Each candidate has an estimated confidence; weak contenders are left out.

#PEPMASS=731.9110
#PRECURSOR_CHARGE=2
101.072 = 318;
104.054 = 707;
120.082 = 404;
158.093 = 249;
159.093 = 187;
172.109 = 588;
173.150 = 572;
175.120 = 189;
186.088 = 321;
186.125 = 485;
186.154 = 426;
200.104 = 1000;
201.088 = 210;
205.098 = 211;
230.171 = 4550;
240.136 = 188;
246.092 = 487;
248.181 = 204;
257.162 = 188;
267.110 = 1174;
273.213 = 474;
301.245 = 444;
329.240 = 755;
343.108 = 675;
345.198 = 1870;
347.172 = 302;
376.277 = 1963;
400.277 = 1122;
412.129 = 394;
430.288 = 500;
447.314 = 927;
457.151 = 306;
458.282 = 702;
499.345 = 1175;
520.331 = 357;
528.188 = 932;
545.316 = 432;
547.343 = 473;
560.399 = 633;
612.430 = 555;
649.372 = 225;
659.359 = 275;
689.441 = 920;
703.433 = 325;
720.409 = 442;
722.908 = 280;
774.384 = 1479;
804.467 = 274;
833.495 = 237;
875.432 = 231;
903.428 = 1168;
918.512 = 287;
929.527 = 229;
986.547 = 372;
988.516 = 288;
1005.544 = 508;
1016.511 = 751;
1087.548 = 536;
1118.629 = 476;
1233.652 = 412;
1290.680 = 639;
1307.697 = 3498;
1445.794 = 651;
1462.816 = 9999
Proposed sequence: (tmt)-DLSNDELAK(tmt) [99%]
Protein: L-threonine dehydratase (ilvA, Q0KEJ4)
Taxon: Cupriavidus necator
Precursor neutral mass: 1461.807 Da
Specificity: one end was not made by the enzyme
Residues whose order the peaks leave open: none
Peaks accounted for: whole tag = 230.171 | b1 = 345.198 | y1 = 376.277 | a2 = 430.288 | y2 = 447.314 | b2 = 458.282 | b3 = 545.316 | y3 = 560.399 | b4 = 659.359 | y4 = 689.441 | parent-H2O^2 = 722.908 | b5 = 774.384 | y5 = 804.467 | a6 = 875.432 | b6 = 903.428 | y6 = 918.512 | y7-NH3 = 988.516 | y7 = 1005.544 | b7 = 1016.511 | b8 = 1087.548 | y8 = 1118.629 | parent = 1462.816

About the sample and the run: Derived from Cupriavidus necator H16. Conditions of this sample: strain: H16; material: cells. Digestion enzyme: trypsin. Tandem mass spectra were obtained on Q Exactive. The peak lists were processed by MaxQuant, which moves fragments of known charge to their 1+ m/z.